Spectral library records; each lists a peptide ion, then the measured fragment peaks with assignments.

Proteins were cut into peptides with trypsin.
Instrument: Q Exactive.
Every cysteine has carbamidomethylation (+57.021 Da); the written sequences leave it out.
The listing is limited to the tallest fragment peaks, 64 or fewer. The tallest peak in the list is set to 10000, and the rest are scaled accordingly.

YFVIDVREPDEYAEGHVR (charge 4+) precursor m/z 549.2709
(101.071 114)
(102.056 596) <imm. E>
(110.072 865) <imm. H>
(112.075 146)
(119.049 798)
(120.081 4880) <imm. F>
(129.102 642)
(130.086 161)
(133.043 110)
(136.076 10000) <imm. Y>
(147.045 115)
(147.102 141)
(147.113 296)
(157.133 188)
(175.119 968) <y1>
(182.081 103)
(185.129 955)
(185.166 907) <internal-VI-CO>
(187.108 195)
(187.144 367)
(195.088 274) <internal-GH>
(201.123 455)
(213.160 143) <internal-VI>
(215.140 255)
(219.150 977) <internal-FV-CO>
(228.134 462)
(234.638 126) <y4++>
(239.150 104)
(247.114 189)
(247.143 336) <internal-FV>
(274.188 298) <y2>
(283.144 2837) <a2>
(290.154 113) <y5-H2O++>
(298.213 693)
(299.138 182)
(311.138 839) <b2>
(334.677 215) <y6++>
(359.162 113) <y9+++>
(369.248 138)
(411.246 176) <y3>
(468.269 1372) <y4>
(559.240 102)
(597.307 1323) <y5>
(668.348 1272) <y6>
(712.318 257)
(726.339 631)
(769.876 113) <y13-H2O++>
(770.373 273) <y13-NH3++>
(779.378 485)
(815.403 105)
(825.400 187)
(827.884 157) <y14-NH3++>
(831.407 159) <y7>
(832.408 436)
(841.371 515)
(892.932 411) <y15++>
(926.460 118)
(942.448 198)
(960.457 152) <y8>
(961.449 212)
(1556.744 3074) <y13>
(1671.765 2246) <y14>
(1785.855 844)
(2044.272 144)
Certainty: very high, 99%

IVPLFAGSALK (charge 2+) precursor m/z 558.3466
(102.055 398)
(110.072 1577)
(112.044 739)
(120.081 5586) <imm. F>
(129.102 1613) <y1-H2O>
(130.086 1841) <y1-NH3>
(136.076 2815)
(147.113 1608) <y1>
(159.092 1586)
(161.212 367)
(169.134 457) <internal-VP-CO>
(170.060 1542)
(175.120 463)
(183.149 8003) <internal-PL-CO>
(185.128 1729) <internal-AL>
(185.165 6426) <a2>
(187.071 543)
(191.118 367)
(197.129 612) <internal-VP>
(198.087 451)
(199.180 376)
(211.144 4788) <internal-PL>
(213.160 1934) <b2>
(231.873 389)
(233.164 780)
(254.149 550)
(260.197 1591) <y2>
(287.137 597) <internal-AGSA>
(302.814 446)
(331.234 881) <y3>
(358.212 1046) <internal-PLF>
(365.989 415)
(372.223 836)
(416.191 491)
(434.201 646)
(475.289 1127) <y5>
(488.288 480)
(546.322 3005) <y6>
(626.331 990)
(693.394 10000) <y7>
(789.404 1376)
(806.472 4287) <y8>
(903.525 3967) <y9>
Certainty: very high, 99%

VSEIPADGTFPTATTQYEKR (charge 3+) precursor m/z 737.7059
(101.071 153) <imm. Q>
(102.056 2073) <imm. E>
(115.087 173)
(120.082 1088) <imm. F>
(129.103 291)
(136.076 156) <imm. Y>
(141.103 1111)
(159.114 485) <a2>
(169.098 3237) <b2-H2O>
(171.113 211) <internal-PT-CO>
(175.120 900) <y1>
(181.098 191) <internal-PT-H2O>
(187.108 1101) <b2>
(189.088 165) <internal-SE-CO>
(197.129 641)
(199.072 834) <internal-SE-H2O>
(199.109 188) <internal-PT>
(215.140 429)
(217.083 702) <internal-SE>
(228.099 146)
(230.114 192) <internal-TQ>
(252.134 186) <internal-PTA-H2O>
(256.093 328) <internal-DGT-H2O>
(270.146 355) <internal-PTA>
(274.104 154) <internal-DGT>
(284.125 1697) <internal-PAD>
(298.141 3992) <b3-H2O>
(301.151 135)
(303.215 1041) <y2>
(309.120 161)
(316.151 1656) <b3>
(327.131 232)
(330.168 346) <internal-SEI>
(341.147 615) <internal-PADG>
(401.241 307)
(403.161 182)
(424.184 1257)
(442.193 567) <internal-PADGT>
(474.307 156)
(543.255 344)
(561.269 442)
(571.252 724)
(588.806 181) <y10-H2O++>
(589.258 397)
(595.321 303) <y4>
(723.380 224) <y5>
(824.435 353) <y6>
(825.424 248)
(882.933 124) <y16-H2O++>
(901.477 112)
(902.461 521)
(925.473 1113) <y7>
(996.517 701) <y8>
(1049.525 118)
(1097.559 1043) <y9>
(1150.588 177)
(1176.599 594) <y10-H2O>
(1178.592 232)
(1194.615 10000) <y10>
(1197.606 186)
(1341.680 1212) <y11>
(1499.744 485) <y13>
(1614.756 231) <y14>
(1782.850 614) <y16>
Certainty: very high, 99%